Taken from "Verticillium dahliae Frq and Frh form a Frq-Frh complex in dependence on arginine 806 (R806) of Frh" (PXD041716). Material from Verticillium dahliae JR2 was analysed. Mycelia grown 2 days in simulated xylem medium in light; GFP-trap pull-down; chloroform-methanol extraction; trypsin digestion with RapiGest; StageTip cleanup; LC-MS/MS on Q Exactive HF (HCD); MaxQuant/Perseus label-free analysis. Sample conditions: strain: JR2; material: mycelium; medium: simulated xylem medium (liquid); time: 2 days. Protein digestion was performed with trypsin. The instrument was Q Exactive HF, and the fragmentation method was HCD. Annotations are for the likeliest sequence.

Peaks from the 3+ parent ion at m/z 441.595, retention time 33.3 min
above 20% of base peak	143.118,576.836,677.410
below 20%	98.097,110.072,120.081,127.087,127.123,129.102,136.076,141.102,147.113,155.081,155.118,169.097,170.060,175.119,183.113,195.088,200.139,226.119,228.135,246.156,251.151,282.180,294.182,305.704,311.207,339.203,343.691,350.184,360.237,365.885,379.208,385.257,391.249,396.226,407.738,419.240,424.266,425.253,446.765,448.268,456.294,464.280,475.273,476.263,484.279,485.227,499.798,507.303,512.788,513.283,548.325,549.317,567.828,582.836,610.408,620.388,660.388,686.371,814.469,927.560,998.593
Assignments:
* 110.072 = immonium H
* 120.081 = immonium F
* 127.087 = internal GP-CO
* 129.102 = y1-H2O
* 141.102 = internal PA-CO
* 143.118 = a1
* 147.113 = y1
* 155.081 = internal GP
* 169.097 = internal PA
* 195.088 = internal HG
* 200.139 = a2
* 226.119 = internal GPA
* 228.135 = b2
* 251.151 = internal LH
* 282.180 = internal PAL
* 339.203 = internal GPAL
* 360.237 = y3
* 365.885 = y10+++
* 379.208 = internal ALHG
* 396.226 = b4
* 407.738 = y7++
* 419.240 = internal PALH
* 464.280 = y8++
* 476.263 = internal PALHG
* 499.798 = y9++
* 507.303 = y4
* 548.325 = y10++
* 576.836 = y11++
* 620.388 = y5
* 660.388 = y6-NH3
* 677.410 = y6
* 814.469 = y7
* 927.560 = y8
* 998.593 = y9
Candidate sequences:
1. [+57.0215]-IGPALHGLFGRK (85%)
PTMs: carbamidomethylation on the N-terminus | Monoisotopic mass: 1321.7619 Da | Intensity explained: 73% | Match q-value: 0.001 | From protein: Cytochrome c (BJF96_g4246, A0A2J8FGF0) | Taxon: Verticillium dahliae